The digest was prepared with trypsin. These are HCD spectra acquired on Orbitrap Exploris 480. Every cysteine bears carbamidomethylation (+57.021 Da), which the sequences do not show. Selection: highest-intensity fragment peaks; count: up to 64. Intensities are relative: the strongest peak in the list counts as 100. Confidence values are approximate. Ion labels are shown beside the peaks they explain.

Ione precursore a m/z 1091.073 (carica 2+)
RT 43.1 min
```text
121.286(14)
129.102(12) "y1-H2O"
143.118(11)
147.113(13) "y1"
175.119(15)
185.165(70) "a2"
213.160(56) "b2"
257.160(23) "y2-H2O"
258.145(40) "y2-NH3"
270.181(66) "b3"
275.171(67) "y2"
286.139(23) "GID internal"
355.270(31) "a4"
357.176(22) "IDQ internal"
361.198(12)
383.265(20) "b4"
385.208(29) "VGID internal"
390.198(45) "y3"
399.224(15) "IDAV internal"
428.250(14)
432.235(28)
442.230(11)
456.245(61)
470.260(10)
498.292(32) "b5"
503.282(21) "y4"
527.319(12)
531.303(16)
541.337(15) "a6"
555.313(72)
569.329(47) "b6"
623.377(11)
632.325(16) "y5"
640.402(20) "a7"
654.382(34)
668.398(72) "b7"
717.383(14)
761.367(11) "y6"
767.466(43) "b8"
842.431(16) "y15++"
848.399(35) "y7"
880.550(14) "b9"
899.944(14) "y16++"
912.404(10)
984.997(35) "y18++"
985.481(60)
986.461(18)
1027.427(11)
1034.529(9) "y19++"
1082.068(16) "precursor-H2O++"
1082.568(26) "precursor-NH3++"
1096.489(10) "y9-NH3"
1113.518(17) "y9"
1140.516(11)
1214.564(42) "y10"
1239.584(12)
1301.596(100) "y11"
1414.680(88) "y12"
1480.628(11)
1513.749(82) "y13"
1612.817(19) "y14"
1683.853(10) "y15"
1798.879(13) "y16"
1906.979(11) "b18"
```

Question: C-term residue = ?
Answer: Lysine, written K.

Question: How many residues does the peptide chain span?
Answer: Residue count: 20.

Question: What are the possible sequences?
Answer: IVGIDAVVLSTQHSEEIDQK - very strong

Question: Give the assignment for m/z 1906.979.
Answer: That peak, m/z 1906.979, is b18: the first 18 residues (IVGIDAVVLSTQHSEEID), charge 1+.